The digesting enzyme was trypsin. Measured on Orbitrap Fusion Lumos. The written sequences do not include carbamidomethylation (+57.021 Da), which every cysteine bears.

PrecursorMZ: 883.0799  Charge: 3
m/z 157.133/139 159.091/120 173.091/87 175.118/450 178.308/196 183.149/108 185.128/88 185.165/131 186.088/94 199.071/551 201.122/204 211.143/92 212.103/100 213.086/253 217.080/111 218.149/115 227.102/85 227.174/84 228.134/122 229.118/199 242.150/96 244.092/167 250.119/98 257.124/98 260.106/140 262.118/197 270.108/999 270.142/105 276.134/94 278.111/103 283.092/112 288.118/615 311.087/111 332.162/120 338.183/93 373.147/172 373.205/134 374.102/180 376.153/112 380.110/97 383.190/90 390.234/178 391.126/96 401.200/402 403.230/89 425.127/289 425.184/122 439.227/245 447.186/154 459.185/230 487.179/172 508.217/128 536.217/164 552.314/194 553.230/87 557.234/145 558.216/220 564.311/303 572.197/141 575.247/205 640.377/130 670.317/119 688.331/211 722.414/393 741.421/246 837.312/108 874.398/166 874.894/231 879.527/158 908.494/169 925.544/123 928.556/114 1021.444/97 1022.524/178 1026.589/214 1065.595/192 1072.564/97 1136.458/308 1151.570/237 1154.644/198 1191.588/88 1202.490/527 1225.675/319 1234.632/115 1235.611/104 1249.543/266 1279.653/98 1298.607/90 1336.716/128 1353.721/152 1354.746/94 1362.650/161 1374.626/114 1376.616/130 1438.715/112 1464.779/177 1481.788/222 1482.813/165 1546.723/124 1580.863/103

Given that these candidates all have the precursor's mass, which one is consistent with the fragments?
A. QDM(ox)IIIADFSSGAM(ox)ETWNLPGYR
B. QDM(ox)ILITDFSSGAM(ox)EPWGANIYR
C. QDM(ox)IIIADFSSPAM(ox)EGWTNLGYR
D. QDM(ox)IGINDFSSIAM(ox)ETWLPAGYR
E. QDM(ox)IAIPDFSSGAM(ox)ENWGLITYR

E fits best. Number of matched b and y ions: 4 for A, 4 for B, 4 for C, 4 for D and 14 for E.

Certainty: secure, 99%
Ions assigned: 175.118 y1 | 338.183 y2 | 439.227 y3 | 552.314 y4 | 722.414 y6 | 908.494 y7 | 1022.524 y8 | 1151.570 y9 | 1298.607 y10 | 874.398 y15++ | 244.092 b2 | 391.126 b3 | 575.247 b5 | 688.331 b6 | 374.102 b3-NH3 | 487.179 b4-NH3 | 557.234 b5-H2O | 558.216 b5-NH3 | 670.317 b6-H2O | 332.162 int M(ox)IA | 376.153 int DM(ox)I | 447.186 int DM(ox)IA | 159.091 immonium W | 874.894 y15++ 13C